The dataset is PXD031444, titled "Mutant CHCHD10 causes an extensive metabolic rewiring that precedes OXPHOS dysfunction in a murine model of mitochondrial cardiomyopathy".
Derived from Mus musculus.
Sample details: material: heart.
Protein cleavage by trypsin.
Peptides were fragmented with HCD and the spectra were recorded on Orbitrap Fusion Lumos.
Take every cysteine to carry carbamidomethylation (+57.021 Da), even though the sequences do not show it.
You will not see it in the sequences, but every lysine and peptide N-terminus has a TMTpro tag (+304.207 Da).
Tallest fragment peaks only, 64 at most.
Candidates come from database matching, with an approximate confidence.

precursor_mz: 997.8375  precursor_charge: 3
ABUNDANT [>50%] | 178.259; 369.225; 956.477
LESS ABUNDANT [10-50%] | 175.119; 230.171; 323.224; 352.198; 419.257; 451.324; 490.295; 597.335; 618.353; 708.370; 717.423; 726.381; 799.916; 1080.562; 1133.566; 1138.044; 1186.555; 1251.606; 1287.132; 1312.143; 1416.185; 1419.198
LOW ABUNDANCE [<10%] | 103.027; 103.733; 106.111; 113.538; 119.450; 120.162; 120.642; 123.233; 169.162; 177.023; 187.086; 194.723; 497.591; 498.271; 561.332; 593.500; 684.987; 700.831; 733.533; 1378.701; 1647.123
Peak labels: 175.119 = y1, 369.225 = y3, 498.271 = y4, 597.335 = y5, 726.381 = y6, 799.916 = y15^2, 956.477 = y18^2, 1138.044 = y21^2, 1251.606 = y24^2, 1287.132 = y25^2, 419.257 = b1, 490.295 = b2, 561.332 = b3, 618.353 = b4, 717.423 = b5, 1080.562 = b8, 1133.566 = b20^2, 1312.143 = b23^2, 352.198 = y3-NH3, 708.370 = y6-H2O
Sequences that fit: {"NAAGVFSEPSESTGAITARDEVEPPR": "90%"}
Cleavages seen: 12 of 25
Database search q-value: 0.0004